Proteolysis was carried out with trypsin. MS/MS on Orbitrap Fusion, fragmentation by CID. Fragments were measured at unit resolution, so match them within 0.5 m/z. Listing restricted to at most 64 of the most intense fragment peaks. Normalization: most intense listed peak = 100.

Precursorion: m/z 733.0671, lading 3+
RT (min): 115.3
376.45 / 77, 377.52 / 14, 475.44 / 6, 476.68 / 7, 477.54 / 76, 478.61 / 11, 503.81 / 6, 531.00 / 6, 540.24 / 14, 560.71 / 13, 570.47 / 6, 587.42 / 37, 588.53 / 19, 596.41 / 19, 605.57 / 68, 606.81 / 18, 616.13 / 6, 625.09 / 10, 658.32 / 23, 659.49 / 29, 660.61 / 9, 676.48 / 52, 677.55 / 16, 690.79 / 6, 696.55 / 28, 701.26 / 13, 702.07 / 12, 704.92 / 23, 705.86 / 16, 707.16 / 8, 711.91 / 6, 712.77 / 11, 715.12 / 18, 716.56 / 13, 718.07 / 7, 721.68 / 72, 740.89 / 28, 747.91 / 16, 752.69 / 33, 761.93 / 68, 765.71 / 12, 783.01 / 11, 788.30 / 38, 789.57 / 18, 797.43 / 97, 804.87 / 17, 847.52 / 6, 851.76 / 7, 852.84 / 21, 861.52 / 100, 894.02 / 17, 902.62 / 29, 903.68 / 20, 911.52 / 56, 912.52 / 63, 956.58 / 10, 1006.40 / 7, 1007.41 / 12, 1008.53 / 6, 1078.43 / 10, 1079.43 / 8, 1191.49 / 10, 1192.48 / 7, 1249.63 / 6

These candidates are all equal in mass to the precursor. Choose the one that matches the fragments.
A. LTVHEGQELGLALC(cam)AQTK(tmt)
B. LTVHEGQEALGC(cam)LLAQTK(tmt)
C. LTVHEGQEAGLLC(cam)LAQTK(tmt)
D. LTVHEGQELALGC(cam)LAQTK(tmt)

Answer: D

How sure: almost certain, 99%
Ion assignments:
376.45 y1
377.52 y1 iso1
475.44 y6 2+
477.54 y2
478.61 y2 iso1
531.00 b10-H2O 2+
540.24 b10 2+
560.71 y8 2+
605.57 y3
616.13 b12-H2O 2+
625.09 b12 2+
659.49 y4-NH3
660.61 y4-NH3 iso1
676.48 y4
677.55 y4 iso1
704.92 b13 2+
752.69 b14-H2O 2+
765.71 b7
788.30 b15-H2O 2+
789.57 y5
902.62 b17-H2O 2+
911.52 b17 2+